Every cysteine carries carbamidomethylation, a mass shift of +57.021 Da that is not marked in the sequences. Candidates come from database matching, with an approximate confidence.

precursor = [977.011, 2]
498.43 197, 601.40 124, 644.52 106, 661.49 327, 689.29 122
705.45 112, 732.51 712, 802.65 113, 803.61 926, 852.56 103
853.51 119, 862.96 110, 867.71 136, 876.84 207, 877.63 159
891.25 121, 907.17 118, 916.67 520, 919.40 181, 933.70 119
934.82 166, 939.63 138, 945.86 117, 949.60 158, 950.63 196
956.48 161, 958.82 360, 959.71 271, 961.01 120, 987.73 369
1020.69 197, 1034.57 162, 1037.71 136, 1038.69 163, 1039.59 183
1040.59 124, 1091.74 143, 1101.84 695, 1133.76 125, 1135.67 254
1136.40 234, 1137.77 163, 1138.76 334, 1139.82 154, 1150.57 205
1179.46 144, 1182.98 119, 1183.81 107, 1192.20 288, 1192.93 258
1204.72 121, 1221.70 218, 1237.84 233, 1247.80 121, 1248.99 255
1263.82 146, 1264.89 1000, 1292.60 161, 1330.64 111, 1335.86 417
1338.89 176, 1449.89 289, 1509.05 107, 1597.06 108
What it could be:
* IAGDFNAYNALAAYTVLR(+10) | near certain
Mods: a heavy SILAC label on R18; Calculated monoisotopic mass: 1952.0031 Da; Explained intensity: 49%; Bond coverage: 11 of 17; Organism: Staphylococcus aureus; Precursor neutral mass: 1952.007 Da; Residues whose order the peaks leave open: I1-D4, T15-R18
Matched peaks: {"y4": 498.43, "b6-NH3": 601.40, "y5-NH3": 644.52, "y5": 661.49, "y6": 732.51, "y7": 803.61, "b8": 852.56, "y8": 916.67, "b9-NH3": 949.60, "y9": 987.73, "b10": 1037.71, "y10": 1101.84, "b11": 1150.57, "b12-NH3": 1204.72, "b12": 1221.70, "y11-NH3": 1247.80, "y11": 1264.89, "b13": 1292.60, "y12": 1335.86, "y13": 1449.89, "y14": 1597.06}

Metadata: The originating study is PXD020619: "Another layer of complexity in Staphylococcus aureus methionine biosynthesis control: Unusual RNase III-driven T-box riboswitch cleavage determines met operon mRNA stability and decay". The origin of the sample is Staphylococcus aureus subsp. aureus str. Newman. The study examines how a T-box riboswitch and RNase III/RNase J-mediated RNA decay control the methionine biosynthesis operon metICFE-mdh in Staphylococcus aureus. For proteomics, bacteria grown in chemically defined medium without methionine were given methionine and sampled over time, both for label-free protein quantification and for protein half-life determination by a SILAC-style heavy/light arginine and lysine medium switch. The proteins underwent trypsin digestion. Fragmentation used: CID. Fragment tolerance: 0.5 m/z.